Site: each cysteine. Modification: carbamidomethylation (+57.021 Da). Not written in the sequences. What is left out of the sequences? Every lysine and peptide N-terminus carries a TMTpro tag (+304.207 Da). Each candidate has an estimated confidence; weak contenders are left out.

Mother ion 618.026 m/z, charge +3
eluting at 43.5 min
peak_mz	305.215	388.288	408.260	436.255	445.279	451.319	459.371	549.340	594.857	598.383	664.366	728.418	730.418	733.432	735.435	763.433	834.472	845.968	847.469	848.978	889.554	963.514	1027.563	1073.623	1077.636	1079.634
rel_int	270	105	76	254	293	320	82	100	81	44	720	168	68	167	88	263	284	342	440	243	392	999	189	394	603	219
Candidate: MIDVAEPGQRK [near certain]
Modifications: only the fixed ones
Chemical formula: C68[13C]14H140N18[15N]4O23S
Explained intensity: 57%
Backbone bonds with an ion: 7 of 10
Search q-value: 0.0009
Source protein: Pumilio homolog 1 (PUM1, Q14671)
Location: 1128-1138
Measured neutral mass: 1851.056 Da
Fragment annotation:
mz,ion
451.319,y1+
889.554,y5+
445.279,y5++
594.857,y8++
436.255,b1+
549.340,b2+
664.366,b3+
763.433,b4+
834.472,b5+
963.514,b6+
408.260,a1+
735.435,a4+
305.215,intact tag

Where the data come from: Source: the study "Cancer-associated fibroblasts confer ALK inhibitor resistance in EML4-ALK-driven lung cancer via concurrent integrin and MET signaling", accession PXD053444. The sample originates from Homo sapiens. Experimental condition: run type: fraction series; extract: whole proteome (no phospho-enrichment); tmt channels: vehicle (DMSO) or ALK inhibitor (AL1), monoculture or coculture with fibroblasts, 4 replicates each; fraction: 16. Digestion: trypsin. Spectrometer: Q Exactive.